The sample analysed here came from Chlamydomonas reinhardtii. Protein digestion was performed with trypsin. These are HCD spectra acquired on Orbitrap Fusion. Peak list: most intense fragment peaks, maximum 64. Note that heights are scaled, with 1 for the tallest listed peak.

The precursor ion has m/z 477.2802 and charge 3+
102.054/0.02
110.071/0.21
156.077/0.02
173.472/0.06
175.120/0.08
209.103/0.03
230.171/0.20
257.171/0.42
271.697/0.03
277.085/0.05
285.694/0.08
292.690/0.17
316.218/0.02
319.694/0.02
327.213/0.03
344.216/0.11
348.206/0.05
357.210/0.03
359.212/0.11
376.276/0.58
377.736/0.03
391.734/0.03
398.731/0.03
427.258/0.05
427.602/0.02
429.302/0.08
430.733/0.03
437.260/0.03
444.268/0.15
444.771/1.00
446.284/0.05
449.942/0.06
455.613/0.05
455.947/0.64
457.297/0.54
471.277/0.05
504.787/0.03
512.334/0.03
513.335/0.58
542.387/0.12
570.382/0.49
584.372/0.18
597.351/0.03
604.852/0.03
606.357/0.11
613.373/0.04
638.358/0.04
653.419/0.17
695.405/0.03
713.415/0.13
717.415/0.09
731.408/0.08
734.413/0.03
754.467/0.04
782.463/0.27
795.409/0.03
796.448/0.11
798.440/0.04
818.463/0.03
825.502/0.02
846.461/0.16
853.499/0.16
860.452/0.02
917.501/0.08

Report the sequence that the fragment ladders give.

The precursor, m/z 477.2802 with charge state 3+, has neutral mass 1428.819 Da.

y ladder, starting at 19.018 for water plus a proton, read from the C-terminus:
y1 376.276: +357.258 = K(+229.16)
y2 513.335: +137.059 = H
y3 584.372: +71.037 = A
y4 713.415: +129.043 = E
y5 860.452: +147.037 = M(+15.99)
Remainder from the last y ion to MH+: 569.37 = residues left unassigned

b series from the N-terminal end, starting value H+ (1.007):
b1 344.216: +343.209 = N with the terminal +229.16
b2 457.297: +113.081 = L/I
b3 570.382: +113.085 = L/I
b4 717.415: +147.033 = M(+15.99)
b5 846.461: +129.046 = E
b6 917.501: +71.040 = A
From the end of the b ladder to the whole peptide (MH+, less water): 494.31 = a gap, perhaps H + K(+229.16)

Peptide matched to the spectrum: (+229.16)-NLIM(+15.99)EAHK(+229.16), computed mass 1428.816 Da. The ladders do not distinguish L from I.

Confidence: 99%
Explained peaks:
ion	m/z
y1+	376.276
y2+	513.335
y2++	257.171
y3+	584.372
y3++	292.690
y4+	713.415
y4++	357.210
y5+	860.452
y5++	430.733
b1+	344.216
b2+	457.297
b3+	570.382
b4+	717.415
b5+	846.461
b6+	917.501
y4-H2O+	695.405
y4-H2O++	348.206
y5-CH4SO+	796.448
y5-CH4SO++	398.731
b4-CH4SO+	653.419
b5-CH4SO+	782.463
b6-CH4SO+	853.499
a1+	316.218
a2+	429.302
a3+	542.387
a5+	818.463
prec-CH4SO+++	455.947
prec-H2O+++	471.277
int. AH	209.103
int. M(+15.99)E	277.085
imm(E)	102.054
imm(H)	110.071
tag ion	230.171